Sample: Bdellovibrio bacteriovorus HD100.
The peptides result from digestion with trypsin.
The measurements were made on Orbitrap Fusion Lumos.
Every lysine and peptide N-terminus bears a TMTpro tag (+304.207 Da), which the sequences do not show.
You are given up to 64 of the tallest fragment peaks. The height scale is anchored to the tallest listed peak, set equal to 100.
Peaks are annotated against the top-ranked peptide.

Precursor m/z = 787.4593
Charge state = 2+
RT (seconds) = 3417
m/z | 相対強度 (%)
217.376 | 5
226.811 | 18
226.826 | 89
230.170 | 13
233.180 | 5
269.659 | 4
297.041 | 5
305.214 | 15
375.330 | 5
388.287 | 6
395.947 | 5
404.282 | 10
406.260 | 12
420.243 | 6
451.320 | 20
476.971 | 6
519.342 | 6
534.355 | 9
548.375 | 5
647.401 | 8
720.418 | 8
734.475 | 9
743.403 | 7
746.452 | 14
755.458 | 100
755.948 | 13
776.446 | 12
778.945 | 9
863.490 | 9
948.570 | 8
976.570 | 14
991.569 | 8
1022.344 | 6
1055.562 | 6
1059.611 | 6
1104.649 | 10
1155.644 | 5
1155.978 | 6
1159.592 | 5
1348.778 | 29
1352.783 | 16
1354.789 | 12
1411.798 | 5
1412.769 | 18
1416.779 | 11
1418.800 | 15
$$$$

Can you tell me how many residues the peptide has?
8 residues long.

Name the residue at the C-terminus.
Lysine, symbol K.

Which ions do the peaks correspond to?
451.320 y1 +K, 1055.562 y6, 406.260 b1 +T, 519.342 b2 +L, 647.401 b3 +Q, 776.446 b4 +E, 863.490 b5 +S, 976.570 b6 +L, 534.355 y2-64, 734.475 y4-64, 991.569 y6-64, 1104.649 y7-64, 948.570 a6, 755.458 prec-64^2+, 778.945 prec-17^2+, 305.214 tag ion

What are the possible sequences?
TLQESLM[Oxidation]K (prob. 0.99)

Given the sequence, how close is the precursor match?
Calculated m/z: 787.4594; error: -0.1 ppm.